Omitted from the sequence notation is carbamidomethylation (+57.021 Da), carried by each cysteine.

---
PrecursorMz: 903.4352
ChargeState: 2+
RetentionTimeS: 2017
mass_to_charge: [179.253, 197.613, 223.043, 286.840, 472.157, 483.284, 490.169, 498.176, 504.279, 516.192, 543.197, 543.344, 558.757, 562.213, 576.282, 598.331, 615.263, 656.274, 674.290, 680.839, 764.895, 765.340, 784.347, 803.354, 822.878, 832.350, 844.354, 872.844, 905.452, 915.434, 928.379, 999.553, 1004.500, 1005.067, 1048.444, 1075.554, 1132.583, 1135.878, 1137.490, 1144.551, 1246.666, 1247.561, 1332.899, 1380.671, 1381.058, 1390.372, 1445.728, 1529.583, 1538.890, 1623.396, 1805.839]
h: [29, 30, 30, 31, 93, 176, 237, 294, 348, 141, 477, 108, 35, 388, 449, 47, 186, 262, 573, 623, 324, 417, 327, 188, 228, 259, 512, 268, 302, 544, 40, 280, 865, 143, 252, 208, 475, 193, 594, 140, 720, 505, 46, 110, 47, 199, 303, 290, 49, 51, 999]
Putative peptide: GTDSEALGALDLSGNMVR
Confidence in the match: moderate
Precursor neutral mass: 1804.856 Da
Fragment assignments:
m/z 472.157: b5-H2O
m/z 490.169: b5
m/z 543.197: b6-H2O
m/z 576.282: y5
m/z 656.274: b7-H2O
m/z 674.290: b7
m/z 784.347: b9-H2O
m/z 915.434: b10
m/z 1004.500: y9
m/z 1075.554: y10
m/z 1132.583: y11
m/z 1445.728: y14
m/z 1805.839: prec

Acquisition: Derived from Periconia digitata. Protease for the digest: trypsin. Instrument of acquisition: timsTOF Pro.